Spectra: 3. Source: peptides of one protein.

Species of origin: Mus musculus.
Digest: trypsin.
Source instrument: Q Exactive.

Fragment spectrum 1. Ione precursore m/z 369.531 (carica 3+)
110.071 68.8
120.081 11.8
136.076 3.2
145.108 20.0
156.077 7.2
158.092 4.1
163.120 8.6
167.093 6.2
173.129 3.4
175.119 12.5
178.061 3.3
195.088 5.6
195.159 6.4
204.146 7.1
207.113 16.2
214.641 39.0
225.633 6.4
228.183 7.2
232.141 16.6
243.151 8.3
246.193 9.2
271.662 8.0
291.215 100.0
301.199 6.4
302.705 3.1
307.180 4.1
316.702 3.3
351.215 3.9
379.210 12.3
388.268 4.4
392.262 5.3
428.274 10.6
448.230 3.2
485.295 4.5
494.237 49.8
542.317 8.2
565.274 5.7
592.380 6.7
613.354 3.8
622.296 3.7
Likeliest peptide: [+144.1021]-SFN[+0.9840]AGGHK[+144.1021]
Certainty: very high
Fragment assignments:
110.071 imm H
120.081 imm F
145.108 whole tag
167.093 internal GH-CO
195.088 internal GH
204.146 a1
214.641 y2^2+
232.141 b1
243.151 y3^2+
271.662 y4^2+
291.215 y1
307.180 y5^2+
351.215 a2
379.210 b2
428.274 y2
485.295 y3
494.237 b3
542.317 y4
565.274 b4
613.354 y5
622.296 b5

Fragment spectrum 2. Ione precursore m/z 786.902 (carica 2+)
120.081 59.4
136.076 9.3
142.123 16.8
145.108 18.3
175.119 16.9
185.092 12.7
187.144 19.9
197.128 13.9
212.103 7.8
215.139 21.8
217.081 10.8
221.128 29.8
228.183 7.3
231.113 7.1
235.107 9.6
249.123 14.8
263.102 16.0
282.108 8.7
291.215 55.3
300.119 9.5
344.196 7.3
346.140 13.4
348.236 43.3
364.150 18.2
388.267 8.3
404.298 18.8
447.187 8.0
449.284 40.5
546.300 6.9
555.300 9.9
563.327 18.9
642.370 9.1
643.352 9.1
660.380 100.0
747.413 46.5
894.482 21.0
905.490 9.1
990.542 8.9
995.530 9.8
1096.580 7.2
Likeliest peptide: LTFDTTFSPNTGK[+144.1021]
Certainty: very high
Fragment assignments:
120.081 imm F
145.108 whole tag
185.092 internal SP
187.144 a2
197.128 b2-H2O
212.103 internal PN
215.139 b2
217.081 internal DT
221.128 internal TF-CO
231.113 internal TF-H2O
235.107 internal FS
249.123 internal TF
263.102 internal FD
291.215 y1
344.196 b3-H2O
346.140 internal TFD-H2O
348.236 y2
364.150 internal TFD
449.284 y3
546.300 y4-NH3
563.327 y4
642.370 y5-H2O
643.352 y5-NH3
660.380 y5
747.413 y6
894.482 y7
995.530 y8
1096.580 y9

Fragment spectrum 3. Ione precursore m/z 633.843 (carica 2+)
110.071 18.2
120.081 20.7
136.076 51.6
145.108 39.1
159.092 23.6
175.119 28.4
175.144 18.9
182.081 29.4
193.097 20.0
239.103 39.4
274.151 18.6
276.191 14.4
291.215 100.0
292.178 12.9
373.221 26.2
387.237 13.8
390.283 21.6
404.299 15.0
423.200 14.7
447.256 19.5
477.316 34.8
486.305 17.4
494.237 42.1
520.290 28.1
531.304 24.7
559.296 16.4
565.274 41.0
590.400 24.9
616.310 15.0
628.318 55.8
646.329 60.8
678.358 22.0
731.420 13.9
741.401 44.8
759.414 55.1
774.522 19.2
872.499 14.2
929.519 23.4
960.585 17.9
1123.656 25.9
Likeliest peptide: [+144.1021]-VNNSSLIGVGY
Certainty: very high
Fragment assignments:
136.076 imm Y
145.108 whole tag
182.081 y1
239.103 y2
531.304 a4
559.296 b4
628.318 b5-H2O
646.329 b5
731.420 a6
741.401 b6-H2O
759.414 b6
872.499 b7
929.519 b8

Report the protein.
Non-selective voltage-gated ion channel VDAC2 (Vdac2, Q60930).

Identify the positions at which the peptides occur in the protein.
LTFDTTFSPNTGK (109-121), VNNSSLIGVGY (249-259), SFNAGGHK (279-286).

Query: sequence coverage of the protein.
11% of the protein: 32 of 295 residues.